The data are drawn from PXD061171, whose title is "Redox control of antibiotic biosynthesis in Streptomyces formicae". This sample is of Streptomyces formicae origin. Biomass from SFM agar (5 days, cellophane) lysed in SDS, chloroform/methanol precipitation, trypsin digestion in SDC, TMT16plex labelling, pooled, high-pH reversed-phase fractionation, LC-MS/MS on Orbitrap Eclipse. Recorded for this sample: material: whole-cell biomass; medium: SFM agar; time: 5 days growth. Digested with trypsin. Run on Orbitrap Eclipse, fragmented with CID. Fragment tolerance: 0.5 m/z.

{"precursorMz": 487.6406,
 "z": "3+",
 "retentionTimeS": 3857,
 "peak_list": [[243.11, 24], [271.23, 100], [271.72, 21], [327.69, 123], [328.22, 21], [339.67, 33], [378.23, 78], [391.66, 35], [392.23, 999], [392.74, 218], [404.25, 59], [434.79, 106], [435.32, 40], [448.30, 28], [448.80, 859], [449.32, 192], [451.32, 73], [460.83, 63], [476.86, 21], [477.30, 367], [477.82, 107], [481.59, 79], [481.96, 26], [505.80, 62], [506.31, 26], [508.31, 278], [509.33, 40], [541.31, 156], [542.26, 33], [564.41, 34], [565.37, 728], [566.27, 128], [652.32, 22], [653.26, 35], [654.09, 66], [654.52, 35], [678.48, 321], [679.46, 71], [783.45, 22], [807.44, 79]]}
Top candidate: (tmtpro)-VHLELGGK(tmtpro)
How sure: high, 99%
Runners-up: none
Monoisotopic mass: 1459.9008 Da
Explained intensity: 79%
Cleavages seen: 6 of 7
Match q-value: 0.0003
Measured neutral mass: 1459.900 Da
Residues the ladder does not order: V1-H2
Ion assignments: {"451.32": "y1 +K(tmtpro)", "508.31": "y2 +G", "565.37": "y3 +G", "678.48": "y4 +L", "339.67": "y4++", "807.44": "y5 +E", "460.83": "y6++ +L", "541.31": "b2 +(tmtpro)-VH", "271.23": "b2++", "654.52": "b3 +L", "327.69": "b3++", "783.45": "b4 +E", "392.23": "b4++", "448.80": "b5++ +L", "477.30": "b6++ +G", "505.80": "b7++ +G", "509.33": "y2 iso1", "542.26": "b2 iso1", "566.27": "y3 iso1", "679.46": "y4 iso1"}